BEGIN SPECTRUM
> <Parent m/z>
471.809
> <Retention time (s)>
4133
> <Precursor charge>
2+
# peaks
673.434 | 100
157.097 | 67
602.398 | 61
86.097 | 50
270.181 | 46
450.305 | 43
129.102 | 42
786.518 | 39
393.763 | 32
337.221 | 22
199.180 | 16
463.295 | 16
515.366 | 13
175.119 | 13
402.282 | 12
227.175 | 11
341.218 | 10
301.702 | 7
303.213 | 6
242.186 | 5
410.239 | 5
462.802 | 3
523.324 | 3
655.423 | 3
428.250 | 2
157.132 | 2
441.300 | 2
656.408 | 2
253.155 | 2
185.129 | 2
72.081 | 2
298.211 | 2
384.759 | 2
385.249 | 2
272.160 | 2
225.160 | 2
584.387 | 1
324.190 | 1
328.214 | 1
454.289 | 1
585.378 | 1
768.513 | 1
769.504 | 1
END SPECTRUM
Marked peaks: 175.119 y1 | 303.213 y2 | 402.282 y3 | 515.366 y4 | 602.398 y5 | 301.702 y5^2+ | 673.434 y6 | 337.221 y6^2+ | 786.518 y7 | 393.763 y7^2+ | 157.097 b1 | 270.181 b2 | 341.218 b3 | 428.250 b4 | 584.387 y5-18 | 655.423 y6-18 | 656.408 y6-17 | 328.214 y6-18^2+ | 410.239 b4-18 | 523.324 b5-18 | 129.102 a1 | 242.186 a2 | 462.802 precursor-18^2+ | 463.295 precursor-17^2+ | 157.132 int. LA-28 | 185.129 int. LA | 272.160 int. LAS | 72.081 imm. V | 86.097 imm. L/I
Possible sequences:
* (+43.01)-LLASLVKR - fairly confident
Modified residues: carbamylation on the N-terminus
Formula: C42H79N13O11
Explained intensity: 87%
Bond coverage: 7 of 7
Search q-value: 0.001
Taxon: Homo sapiens
Observed mass: 941.603 Da
Residues the ladder does not order: none

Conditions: The sample was obtained from Homo sapiens. HEK293T cells co-transfected (PEI); NP-40 lysis; anti-FLAG (or anti-MYC) immunoprecipitation; urea elution; LC-MS/MS on Q Exactive; Proteome Discoverer searches including GlyGly (ubiquitin remnant) and phospho modifications. Cleaved with trypsin. Setup: Q Exactive, HCD.